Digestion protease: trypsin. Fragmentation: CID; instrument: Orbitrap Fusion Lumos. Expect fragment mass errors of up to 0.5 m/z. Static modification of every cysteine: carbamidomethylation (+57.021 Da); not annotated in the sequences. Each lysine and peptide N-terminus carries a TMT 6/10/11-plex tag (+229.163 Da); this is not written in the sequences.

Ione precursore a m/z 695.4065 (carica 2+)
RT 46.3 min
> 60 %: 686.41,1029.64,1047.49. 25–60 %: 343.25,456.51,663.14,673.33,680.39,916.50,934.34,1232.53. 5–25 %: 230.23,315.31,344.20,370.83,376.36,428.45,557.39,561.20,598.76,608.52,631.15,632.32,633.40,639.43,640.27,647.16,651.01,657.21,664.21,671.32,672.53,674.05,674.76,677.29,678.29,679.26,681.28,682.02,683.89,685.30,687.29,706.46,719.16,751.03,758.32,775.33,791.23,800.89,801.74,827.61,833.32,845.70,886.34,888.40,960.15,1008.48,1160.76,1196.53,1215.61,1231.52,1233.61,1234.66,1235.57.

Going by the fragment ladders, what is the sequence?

For the precursor at m/z 695.4065 in charge state 2+, the neutral mass is 1388.798 Da.

Start at 19.018 (water plus a proton) and follow the y series from the C-terminus:
y(n) 632.32: +613.30 = residues not identified by this step
y(n) 719.16: +86.84 = S
y(n) 833.32: +114.16 = N
y(n) 934.34: +101.02 = T
y(n) 1047.49: +113.15 = L/I
Remainder from the last y ion to MH+: 342.32 = L/I with the terminal +229.16

With a proton (1.007) as the starting point, the b ladder from the N-terminus reads:
b1 343.25: +342.24 = L/I with the terminal +229.16
b2 456.51: +113.26 = L/I
b3 557.39: +100.88 = T
b4 671.32: +113.93 = N
b5 758.32: +87.00 = S
b7 916.50: +158.18 = perhaps A + S, or G + T (order unknown)
b8 1029.64: +113.14 = L/I
b9 1215.61: +185.97 = W
Last b ion to MH+ minus water: 156.19 = R

Together the steps give LLTNS(158.18 Da)LWR, with each open stretch written as its mass. Leu and Ile weigh the same, so both are written L.

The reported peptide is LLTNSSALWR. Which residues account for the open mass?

Gap 158.18 -> SA (158.069)
Its calculated mass is 1388.798 Da, and the precursor gives 1388.798.

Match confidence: 0.99
Fragment ions: 632.32 (y5), 719.16 (y6), 833.32 (y7), 934.34 (y8), 1047.49 (y9), 343.25 (b1), 456.51 (b2), 557.39 (b3), 671.32 (b4), 758.32 (b5), 916.50 (b7), 1029.64 (b8), 1215.61 (b9), 315.31 (a1), 428.45 (a2), 686.41 (precursor-H2O²⁺)